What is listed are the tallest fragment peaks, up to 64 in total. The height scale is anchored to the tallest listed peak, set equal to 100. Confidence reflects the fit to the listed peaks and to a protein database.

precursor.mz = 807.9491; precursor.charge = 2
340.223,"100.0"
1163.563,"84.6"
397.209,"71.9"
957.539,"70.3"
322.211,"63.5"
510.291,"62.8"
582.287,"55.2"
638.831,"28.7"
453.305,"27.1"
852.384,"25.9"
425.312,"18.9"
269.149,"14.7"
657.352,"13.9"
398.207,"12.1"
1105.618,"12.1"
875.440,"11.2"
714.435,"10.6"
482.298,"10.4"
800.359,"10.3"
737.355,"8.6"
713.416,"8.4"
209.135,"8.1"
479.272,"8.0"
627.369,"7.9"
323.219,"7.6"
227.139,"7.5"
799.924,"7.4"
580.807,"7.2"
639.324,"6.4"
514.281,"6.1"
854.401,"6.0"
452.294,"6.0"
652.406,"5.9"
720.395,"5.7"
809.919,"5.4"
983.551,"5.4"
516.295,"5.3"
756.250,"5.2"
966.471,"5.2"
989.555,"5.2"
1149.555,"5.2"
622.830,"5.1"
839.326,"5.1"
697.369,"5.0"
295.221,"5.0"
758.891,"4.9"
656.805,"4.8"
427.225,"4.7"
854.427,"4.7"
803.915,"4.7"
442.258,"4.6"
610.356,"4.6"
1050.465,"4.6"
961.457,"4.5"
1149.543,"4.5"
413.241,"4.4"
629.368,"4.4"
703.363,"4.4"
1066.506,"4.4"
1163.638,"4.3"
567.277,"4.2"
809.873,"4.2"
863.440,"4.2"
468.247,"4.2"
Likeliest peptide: LTLDAILGIDLDQSK
Conf.: 0.60
Neutral mass: 1613.884 Da
Peaks accounted for:
514.281 → b5
627.369 → b6
875.440 → y8

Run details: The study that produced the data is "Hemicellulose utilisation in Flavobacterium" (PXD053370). Biological source: Flavobacterium sp. F52. Digested with trypsin. Mass spectrometer used: Orbitrap Fusion.